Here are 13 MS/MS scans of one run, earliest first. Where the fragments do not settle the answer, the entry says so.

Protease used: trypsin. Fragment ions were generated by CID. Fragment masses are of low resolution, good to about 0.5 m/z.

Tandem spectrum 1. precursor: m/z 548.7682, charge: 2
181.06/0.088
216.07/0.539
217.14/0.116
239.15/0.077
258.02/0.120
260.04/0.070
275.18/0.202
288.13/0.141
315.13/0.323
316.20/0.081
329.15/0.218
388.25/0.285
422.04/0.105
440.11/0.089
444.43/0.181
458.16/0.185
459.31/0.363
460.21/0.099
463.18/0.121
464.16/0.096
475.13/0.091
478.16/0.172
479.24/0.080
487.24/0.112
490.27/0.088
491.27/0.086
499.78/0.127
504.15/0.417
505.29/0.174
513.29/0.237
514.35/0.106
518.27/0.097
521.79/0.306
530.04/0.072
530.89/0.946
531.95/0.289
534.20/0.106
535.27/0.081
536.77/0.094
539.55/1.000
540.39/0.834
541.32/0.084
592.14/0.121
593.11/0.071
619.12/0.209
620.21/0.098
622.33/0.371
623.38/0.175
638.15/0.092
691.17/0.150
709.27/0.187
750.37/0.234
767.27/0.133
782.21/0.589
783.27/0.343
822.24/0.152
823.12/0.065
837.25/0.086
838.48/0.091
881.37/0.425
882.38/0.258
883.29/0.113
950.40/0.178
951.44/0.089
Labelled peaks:
mz,ion
275.18,y2 +QK
388.25,y3 +I
459.31,y4 +A
622.33,y5 +Y
750.37,y6 +Q
260.04,b3 +N[Deamidated]GS
475.13,b5 +SQ
638.15,b6 +Y
709.27,b7 +A
950.40,b9 +IQ
329.15,b4-H2O
458.16,b5-NH3
691.17,b7-H2O
539.55,prec-H2O²⁺
460.21,y4 13C
623.38,y5 13C
951.44,b9 13C
Top candidate: N[Deamidated]GSSQYAIQK
Estimated confidence: secure
Modified residues: deamidation on N1; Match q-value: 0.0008

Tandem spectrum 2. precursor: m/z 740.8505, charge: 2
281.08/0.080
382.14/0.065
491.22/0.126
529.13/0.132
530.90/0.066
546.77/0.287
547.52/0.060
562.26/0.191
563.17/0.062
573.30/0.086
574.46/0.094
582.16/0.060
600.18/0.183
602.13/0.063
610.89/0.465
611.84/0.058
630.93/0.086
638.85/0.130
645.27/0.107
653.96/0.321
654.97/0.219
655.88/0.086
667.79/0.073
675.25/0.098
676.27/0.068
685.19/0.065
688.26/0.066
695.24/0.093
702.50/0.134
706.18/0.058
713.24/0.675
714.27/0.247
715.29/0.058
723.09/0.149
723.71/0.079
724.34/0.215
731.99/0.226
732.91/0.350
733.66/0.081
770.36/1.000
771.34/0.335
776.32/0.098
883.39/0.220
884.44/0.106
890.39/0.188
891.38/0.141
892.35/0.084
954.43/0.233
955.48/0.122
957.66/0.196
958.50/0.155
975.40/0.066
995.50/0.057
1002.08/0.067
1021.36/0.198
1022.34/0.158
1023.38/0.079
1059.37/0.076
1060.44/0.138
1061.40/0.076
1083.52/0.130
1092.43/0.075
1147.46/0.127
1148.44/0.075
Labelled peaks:
mz,ion
491.22,y5
562.26,y6 +A
675.25,y7 +L
776.32,y8 +T
890.39,y9 +N
1021.36,y10 +M
653.96,y13²⁺ +N[Deamidated]GL
573.30,b6-H2O
688.26,b7-NH3
731.99,prec-H2O²⁺
1022.34,y10 13C
Top candidate: SSN[Deamidated]GLMNTLATDGAK
Estimated confidence: favoured

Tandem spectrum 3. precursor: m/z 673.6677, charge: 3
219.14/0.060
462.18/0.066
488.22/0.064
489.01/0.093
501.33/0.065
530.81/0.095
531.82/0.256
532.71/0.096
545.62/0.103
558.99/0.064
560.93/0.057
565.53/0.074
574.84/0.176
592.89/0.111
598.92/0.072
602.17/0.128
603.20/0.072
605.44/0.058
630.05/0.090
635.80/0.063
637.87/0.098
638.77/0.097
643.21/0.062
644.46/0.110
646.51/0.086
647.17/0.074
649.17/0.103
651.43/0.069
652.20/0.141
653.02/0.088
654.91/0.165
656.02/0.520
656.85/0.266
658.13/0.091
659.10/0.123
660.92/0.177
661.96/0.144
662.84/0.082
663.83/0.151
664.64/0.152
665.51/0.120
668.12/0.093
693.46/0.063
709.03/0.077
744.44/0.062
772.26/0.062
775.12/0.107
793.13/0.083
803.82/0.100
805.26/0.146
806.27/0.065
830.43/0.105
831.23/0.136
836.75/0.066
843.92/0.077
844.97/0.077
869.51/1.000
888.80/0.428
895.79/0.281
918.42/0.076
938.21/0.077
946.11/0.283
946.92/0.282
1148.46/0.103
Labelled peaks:
mz,ion
805.26,y6
918.42,y7 +I
488.22,y8²⁺ +G
652.20,y11²⁺ +PDN[Deamidated]
709.03,y12²⁺ +N
895.79,y15²⁺ +MEI
946.11,y16²⁺ +T
598.92,b11-H2O²⁺
545.62,y9²⁺ or y4
806.27,y6 13C
Top candidate: KTMEINPDN[Deamidated]GIMEELRK
Estimated confidence: favoured
Other contenders: KTMEIN[Deamidated]PDNGIMEELRK (outside chance)

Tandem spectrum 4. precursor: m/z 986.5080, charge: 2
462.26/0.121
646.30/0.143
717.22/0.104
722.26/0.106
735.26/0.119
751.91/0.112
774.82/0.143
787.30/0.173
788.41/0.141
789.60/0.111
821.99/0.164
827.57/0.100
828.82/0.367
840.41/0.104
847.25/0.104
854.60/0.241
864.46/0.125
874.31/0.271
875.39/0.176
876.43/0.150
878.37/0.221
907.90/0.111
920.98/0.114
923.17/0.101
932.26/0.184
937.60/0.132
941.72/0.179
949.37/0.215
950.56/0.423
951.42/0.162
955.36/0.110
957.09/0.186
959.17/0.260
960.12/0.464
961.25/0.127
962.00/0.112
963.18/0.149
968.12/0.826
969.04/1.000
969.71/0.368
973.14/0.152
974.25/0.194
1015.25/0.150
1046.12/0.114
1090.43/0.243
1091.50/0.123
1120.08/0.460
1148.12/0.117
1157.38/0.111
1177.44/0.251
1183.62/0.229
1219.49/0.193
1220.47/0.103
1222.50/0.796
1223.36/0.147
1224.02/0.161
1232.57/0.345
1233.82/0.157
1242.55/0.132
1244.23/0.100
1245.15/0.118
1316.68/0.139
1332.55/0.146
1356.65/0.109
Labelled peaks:
mz,ion
462.26,y4
787.30,y7 +PID
874.31,y8 +S
1090.43,y10 +SE
1219.49,y11 +E
1332.55,y12 +L
735.26,b8-NH3
875.39,y8 13C
1091.50,y10 13C
1220.47,y11 13C
Top candidate: ITGNGPVLESESPIDSSIR as its M+1 isotope
Estimated confidence: favoured

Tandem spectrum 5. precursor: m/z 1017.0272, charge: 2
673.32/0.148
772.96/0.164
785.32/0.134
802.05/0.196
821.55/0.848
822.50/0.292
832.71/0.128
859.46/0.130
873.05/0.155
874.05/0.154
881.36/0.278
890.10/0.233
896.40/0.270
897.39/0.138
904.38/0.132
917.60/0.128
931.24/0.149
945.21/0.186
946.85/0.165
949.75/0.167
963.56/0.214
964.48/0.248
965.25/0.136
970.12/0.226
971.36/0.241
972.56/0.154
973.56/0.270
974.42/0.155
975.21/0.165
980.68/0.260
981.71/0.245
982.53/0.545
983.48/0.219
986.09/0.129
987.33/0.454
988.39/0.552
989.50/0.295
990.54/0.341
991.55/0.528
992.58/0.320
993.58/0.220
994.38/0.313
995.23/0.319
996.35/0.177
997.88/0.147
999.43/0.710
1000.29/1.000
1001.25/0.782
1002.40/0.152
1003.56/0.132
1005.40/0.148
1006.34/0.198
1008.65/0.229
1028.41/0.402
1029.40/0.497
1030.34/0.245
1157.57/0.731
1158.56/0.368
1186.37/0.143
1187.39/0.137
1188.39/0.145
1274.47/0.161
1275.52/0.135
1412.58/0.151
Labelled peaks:
mz,ion
673.32,y6
1028.41,y9 +PEE
904.38,b9
1005.40,b10 +T
Top candidate: IVGTFLESGTPEENN[Deamidated]LIAK
Estimated confidence: outside chance
Other contenders: IVGTFLESGTPEEN[Deamidated]NLIAK (outside chance)

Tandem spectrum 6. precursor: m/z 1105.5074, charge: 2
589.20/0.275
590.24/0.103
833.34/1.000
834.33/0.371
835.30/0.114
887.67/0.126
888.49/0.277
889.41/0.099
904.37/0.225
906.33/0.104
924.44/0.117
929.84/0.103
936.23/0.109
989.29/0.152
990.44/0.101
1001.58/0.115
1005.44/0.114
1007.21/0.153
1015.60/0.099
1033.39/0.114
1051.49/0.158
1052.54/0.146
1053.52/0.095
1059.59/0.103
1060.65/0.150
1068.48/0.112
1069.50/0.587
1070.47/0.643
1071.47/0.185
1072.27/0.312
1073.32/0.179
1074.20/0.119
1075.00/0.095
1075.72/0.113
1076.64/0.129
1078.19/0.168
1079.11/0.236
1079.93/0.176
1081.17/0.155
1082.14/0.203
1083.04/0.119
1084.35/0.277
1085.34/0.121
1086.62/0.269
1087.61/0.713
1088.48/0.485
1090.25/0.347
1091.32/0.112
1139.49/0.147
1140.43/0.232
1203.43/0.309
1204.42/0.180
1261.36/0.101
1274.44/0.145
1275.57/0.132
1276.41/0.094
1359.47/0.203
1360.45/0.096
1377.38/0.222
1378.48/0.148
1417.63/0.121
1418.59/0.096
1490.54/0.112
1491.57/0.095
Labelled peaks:
mz,ion
589.20,y5
833.34,y7 +PF
904.37,y8 +A
1005.44,y9 +T
1203.43,y11 +TP
1274.44,y12 +A
1490.54,y14 +TD
936.23,b9
989.29,b10-H2O
1090.25,b11-H2O
1359.47,b14-H2O
590.24,y5 13C
834.33,y7 13C
990.44,b10-H2O 13C
1091.32,b11-H2O 13C
1204.42,y11 13C
1275.57,y12 13C
1360.45,b14-H2O 13C
1491.57,y14 13C
Top candidate: TVDSDMATDATPTAPFPDVMK
Estimated confidence: probable
Modified residues: none; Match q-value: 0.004

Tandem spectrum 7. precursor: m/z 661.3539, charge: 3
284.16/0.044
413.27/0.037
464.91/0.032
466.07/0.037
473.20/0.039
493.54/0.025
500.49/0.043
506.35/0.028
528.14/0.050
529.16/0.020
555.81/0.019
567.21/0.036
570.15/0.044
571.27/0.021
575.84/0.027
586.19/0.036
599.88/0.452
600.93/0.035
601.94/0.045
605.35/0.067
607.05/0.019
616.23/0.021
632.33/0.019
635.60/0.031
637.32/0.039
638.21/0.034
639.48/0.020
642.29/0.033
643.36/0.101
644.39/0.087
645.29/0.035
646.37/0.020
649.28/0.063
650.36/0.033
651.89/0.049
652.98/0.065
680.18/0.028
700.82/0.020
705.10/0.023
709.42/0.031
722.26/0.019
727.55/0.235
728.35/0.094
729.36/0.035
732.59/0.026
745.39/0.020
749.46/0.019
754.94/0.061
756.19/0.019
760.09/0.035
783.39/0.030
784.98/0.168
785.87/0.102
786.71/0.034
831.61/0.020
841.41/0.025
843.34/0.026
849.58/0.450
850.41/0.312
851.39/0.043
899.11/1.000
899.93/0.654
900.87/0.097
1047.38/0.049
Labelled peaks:
mz,ion
643.36,y10²⁺
727.55,y12²⁺ +PA
784.98,y13²⁺ +D
849.58,y14²⁺ +E
899.11,y15²⁺ +V
599.88,y15³⁺
284.16,b3 +ALV
413.27,b4 +E
528.14,b5 +D
843.34,b8 +PAF
605.35,y5-H2O
529.16,b5 13C
Top candidate: ALVEDPAFRPYVELYAK as its M+1 isotope
Estimated confidence: secure
Modified residues: none; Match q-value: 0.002

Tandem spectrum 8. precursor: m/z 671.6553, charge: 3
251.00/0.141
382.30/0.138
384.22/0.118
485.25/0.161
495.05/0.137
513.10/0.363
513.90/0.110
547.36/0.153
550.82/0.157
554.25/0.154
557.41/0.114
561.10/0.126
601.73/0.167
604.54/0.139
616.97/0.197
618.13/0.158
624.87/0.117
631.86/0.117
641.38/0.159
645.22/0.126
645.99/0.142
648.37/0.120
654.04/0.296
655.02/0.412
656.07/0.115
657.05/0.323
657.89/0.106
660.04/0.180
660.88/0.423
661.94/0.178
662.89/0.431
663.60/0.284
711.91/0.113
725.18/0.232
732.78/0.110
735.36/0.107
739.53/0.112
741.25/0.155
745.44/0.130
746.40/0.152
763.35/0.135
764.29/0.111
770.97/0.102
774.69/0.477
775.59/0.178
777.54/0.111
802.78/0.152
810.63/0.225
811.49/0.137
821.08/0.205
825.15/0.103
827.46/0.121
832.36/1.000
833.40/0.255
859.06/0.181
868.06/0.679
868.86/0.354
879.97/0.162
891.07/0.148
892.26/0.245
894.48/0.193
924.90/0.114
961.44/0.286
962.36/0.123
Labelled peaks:
mz,ion
763.35,y7
892.26,y8 +E
774.69,y14²⁺
810.63,y15²⁺ +A
868.06,y16²⁺ +D
821.08,b15²⁺
745.44,y7-H2O
746.40,y7-NH3
Top candidate: N[Deamidated]YDATNVKDVESDMGILK
Estimated confidence: uncertain
Other contenders: NYDATN[Deamidated]VKDVESDMGILK (outside chance)

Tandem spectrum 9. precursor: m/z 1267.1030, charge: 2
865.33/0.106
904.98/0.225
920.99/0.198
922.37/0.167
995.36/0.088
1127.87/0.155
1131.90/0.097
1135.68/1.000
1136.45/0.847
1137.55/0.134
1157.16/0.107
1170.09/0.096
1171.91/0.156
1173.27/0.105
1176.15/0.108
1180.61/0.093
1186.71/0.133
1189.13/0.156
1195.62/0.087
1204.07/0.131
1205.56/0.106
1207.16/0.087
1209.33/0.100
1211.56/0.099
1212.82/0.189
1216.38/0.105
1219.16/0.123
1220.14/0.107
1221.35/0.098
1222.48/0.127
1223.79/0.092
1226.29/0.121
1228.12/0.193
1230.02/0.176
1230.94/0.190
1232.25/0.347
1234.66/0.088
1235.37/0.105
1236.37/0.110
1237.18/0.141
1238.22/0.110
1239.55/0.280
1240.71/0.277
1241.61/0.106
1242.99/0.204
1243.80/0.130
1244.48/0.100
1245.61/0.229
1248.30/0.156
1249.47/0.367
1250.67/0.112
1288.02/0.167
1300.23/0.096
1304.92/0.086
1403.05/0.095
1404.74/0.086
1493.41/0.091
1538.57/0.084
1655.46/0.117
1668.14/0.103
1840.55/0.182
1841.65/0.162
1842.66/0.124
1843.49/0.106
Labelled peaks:
mz,ion
1244.48,y10
920.99,y16²⁺
1135.68,y20²⁺
1538.57,b14
Top candidate: YVPFNAPPDSAESYSLDEIVYR as its M+1 isotope
Estimated confidence: uncertain

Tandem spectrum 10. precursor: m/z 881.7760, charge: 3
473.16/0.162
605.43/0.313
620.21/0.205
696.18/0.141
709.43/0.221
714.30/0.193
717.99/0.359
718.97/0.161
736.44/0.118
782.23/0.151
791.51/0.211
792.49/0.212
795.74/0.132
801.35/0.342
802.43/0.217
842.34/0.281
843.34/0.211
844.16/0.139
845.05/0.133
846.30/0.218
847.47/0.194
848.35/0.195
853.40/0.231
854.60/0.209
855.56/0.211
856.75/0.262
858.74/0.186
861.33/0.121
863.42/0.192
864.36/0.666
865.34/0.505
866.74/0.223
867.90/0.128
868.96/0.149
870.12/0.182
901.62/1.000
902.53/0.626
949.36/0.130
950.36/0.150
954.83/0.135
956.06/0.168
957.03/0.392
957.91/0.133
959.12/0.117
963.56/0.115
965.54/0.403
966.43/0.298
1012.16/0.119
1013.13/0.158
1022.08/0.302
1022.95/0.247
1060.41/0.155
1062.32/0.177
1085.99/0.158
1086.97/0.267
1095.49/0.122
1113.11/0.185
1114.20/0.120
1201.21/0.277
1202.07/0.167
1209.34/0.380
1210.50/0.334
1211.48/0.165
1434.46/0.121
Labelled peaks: -
Top candidate: unassigned

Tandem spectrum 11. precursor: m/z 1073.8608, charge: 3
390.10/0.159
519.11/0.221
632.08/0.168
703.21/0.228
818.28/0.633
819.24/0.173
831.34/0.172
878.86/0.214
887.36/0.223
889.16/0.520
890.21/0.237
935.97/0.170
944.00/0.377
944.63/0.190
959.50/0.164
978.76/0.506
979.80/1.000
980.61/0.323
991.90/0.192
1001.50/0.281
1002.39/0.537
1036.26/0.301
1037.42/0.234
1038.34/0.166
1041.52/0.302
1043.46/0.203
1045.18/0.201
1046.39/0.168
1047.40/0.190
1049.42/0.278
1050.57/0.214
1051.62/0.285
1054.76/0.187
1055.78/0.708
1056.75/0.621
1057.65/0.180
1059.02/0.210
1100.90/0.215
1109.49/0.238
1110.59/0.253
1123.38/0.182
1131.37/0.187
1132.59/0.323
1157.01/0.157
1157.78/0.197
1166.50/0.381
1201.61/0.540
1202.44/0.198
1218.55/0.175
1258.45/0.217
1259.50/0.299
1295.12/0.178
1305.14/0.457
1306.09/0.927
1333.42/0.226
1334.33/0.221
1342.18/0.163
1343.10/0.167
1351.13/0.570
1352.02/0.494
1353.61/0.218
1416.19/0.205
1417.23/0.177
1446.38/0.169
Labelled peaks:
mz,ion
390.10,y3 +NEK
519.11,y4 +E
632.08,y5 +I
703.21,y6 +A
818.28,y7 +D
889.16,y8 +A
1002.39,y9 +I
1131.37,y10 +E
1218.55,y11 +S
1333.42,y12 +D
1446.38,y13 +L
831.34,b15²⁺
887.36,b16²⁺ +L
944.00,b17²⁺ +L
1001.50,b18²⁺ +D
1045.18,b19²⁺ +S
1109.49,b20²⁺ +E
1166.50,b21²⁺ +I
1201.61,b22²⁺ +A
1259.50,b23²⁺ +D
1295.12,b24²⁺ +A
1351.13,b25²⁺ +I
1157.01,b21-H2O²⁺
1342.18,b25-H2O²⁺
1416.19,b26²⁺ or y26-H2O²⁺
819.24,y7 13C
890.21,y8 13C
1334.33,y12 13C
Top candidate: NQQVHTN[Deamidated]GPVLDDQILLDSEIADAIENEK
Estimated confidence: uncertain
Other contenders: N[Deamidated]QQVHTNGPVLDDQILLDSEIADAIENEK (outside chance); NQQVHTNGPVLDDQ[Deamidated]ILLDSEIADAIENEK (outside chance)

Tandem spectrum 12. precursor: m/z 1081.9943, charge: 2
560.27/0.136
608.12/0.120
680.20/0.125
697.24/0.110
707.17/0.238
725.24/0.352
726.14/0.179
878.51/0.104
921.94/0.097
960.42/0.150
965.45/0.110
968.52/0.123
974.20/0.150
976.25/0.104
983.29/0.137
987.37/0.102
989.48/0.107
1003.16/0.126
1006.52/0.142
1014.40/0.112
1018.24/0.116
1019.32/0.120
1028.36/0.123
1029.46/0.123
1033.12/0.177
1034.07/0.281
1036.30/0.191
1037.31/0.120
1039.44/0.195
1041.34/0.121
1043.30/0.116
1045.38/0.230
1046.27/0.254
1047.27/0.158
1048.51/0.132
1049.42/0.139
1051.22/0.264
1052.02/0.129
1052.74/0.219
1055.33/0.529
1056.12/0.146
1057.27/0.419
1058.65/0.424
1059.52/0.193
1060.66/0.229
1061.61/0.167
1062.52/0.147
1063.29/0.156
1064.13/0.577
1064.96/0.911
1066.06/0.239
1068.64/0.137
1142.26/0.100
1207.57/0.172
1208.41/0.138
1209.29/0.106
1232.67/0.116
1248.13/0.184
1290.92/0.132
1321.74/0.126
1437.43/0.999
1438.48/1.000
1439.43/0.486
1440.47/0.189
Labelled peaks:
mz,ion
983.29,y8
1437.43,y12
725.24,b6
707.17,b6-H2O
697.24,a6
1438.48,y12 13C
Top candidate: FSYVDIPEDLQEMAADYR as its M+1 isotope
Estimated confidence: uncertain

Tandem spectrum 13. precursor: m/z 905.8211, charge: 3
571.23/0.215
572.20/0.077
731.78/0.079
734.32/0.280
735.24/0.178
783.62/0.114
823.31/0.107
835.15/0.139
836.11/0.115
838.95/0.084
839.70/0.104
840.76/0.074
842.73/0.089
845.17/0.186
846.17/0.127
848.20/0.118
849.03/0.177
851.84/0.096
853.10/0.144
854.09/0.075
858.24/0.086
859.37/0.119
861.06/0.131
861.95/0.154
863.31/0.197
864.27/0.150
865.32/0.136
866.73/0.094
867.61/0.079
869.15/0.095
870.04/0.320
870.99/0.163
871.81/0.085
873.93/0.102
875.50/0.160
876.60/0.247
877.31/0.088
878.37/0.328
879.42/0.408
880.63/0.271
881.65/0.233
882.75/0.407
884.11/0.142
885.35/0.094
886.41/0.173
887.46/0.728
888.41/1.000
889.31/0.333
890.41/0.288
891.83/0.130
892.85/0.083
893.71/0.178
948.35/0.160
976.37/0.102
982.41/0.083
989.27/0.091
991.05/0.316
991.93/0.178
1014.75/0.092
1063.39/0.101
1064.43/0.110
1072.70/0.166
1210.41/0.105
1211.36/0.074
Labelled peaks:
mz,ion
571.23,y5
734.32,y6 +Y
863.31,y7 +E
976.37,y8 +I
882.75,y15²⁺
879.42,b8
870.04,b16²⁺
991.05,b18²⁺ +IE
1072.70,b19²⁺ +Y
572.20,y5 13C
Top candidate: DLNKPVIVASQLLESMIEYPTPTR as its M+1 isotope
Estimated confidence: probable
Modified residues: none; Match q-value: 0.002